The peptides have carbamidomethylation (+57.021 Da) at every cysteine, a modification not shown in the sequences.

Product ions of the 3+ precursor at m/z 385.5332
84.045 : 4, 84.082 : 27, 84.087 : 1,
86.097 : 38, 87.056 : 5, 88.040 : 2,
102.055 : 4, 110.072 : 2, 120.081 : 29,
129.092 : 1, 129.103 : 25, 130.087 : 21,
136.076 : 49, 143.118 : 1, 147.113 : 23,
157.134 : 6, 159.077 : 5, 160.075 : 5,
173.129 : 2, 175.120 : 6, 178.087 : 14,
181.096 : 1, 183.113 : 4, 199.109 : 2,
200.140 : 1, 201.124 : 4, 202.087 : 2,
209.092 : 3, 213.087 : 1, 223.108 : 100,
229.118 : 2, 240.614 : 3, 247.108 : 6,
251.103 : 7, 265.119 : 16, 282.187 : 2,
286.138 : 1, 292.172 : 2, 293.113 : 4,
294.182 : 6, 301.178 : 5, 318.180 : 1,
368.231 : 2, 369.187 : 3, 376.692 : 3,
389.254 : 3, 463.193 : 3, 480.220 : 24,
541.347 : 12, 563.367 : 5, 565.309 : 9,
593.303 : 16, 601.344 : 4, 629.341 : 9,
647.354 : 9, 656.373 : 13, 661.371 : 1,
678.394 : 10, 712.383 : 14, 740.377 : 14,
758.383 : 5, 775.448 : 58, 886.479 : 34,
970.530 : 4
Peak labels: y1 +K = 147.113; y2 +F = 294.182; y4 +RL = 563.367; y4^2 = 282.187; y5 +D = 678.394; y6 +P = 775.448; b2 +SY = 251.103; y1-18 = 129.103; y1-17 = 130.087; y3-18 = 389.254; y5-17 = 661.371; y7-18 = 886.479; a2 = 223.108; int. PD = 213.087; int. YE-28 = 265.119; int. YE = 293.113; int. PDR = 369.187; int. PDRLF = 629.341; immonium E-18 = 84.045; immonium K-17 = 84.082; immonium L/I = 86.097; immonium D = 88.040; immonium E = 102.055; immonium F = 120.081; immonium Y = 136.076
Top hit: SYEPDRLFK
Est. probability: 99%
Molecular formula: C53H79N13O16 | Calculated monoisotopic mass: 1153.5768 Da | Error: +0.9 ppm | Cleavages seen: 6 of 8 | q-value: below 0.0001 | Protein match: Phosphoketolase (BJF96_g5862, A0A2J8DGH6) | Protein positions: 353-361 | Protein's organism: Verticillium dahliae | Observed mass: 1153.578 Da | Residues the ladder does not order: S1-Y2, R6-L7

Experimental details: In terms of species, the sample is from Verticillium dahliae JR2. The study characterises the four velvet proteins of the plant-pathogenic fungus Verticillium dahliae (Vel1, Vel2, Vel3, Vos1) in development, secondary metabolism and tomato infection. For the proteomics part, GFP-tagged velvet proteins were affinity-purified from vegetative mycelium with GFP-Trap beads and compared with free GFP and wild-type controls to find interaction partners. The sample: strain: JR2; material: mycelium; medium: potato dextrose medium; time: 72 h growth; extract: GFP-Trap affinity pull-down. Digestion: trypsin. Measured on Q Exactive HF. Charge deconvolution was applied to those fragments whose charge was readable.